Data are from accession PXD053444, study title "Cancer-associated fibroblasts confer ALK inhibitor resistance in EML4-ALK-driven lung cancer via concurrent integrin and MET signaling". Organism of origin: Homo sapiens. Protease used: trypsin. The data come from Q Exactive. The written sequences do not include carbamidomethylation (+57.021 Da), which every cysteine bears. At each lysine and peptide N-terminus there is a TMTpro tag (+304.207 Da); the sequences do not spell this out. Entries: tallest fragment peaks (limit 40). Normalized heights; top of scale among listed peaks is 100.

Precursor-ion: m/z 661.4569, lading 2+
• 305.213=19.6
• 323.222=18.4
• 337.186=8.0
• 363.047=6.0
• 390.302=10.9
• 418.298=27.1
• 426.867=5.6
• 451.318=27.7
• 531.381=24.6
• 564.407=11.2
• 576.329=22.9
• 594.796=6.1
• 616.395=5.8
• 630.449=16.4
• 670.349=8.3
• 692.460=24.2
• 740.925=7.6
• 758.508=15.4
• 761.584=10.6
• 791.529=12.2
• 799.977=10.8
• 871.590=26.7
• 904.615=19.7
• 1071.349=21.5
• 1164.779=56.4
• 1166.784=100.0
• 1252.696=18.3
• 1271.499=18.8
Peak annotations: 451.318 -> y1; 564.407 -> y2; 791.529 -> y5; 904.615 -> y6; 418.298 -> b1; 531.381 -> b2; 758.508 -> b5; 871.590 -> b6; 390.302 -> a1; 305.213 -> whole tag
Top candidate: IIGAVLK
Estimated probability: 95%
PTMs: only the fixed ones
Monoisotopic mass: 1320.8990 Da
Intensity explained: 35%
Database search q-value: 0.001
From protein: Olfactory receptor 6N2 (OR6N2, Q8NGY6)
Organism: Homo sapiens
Residues the ladder does not order: G3-V5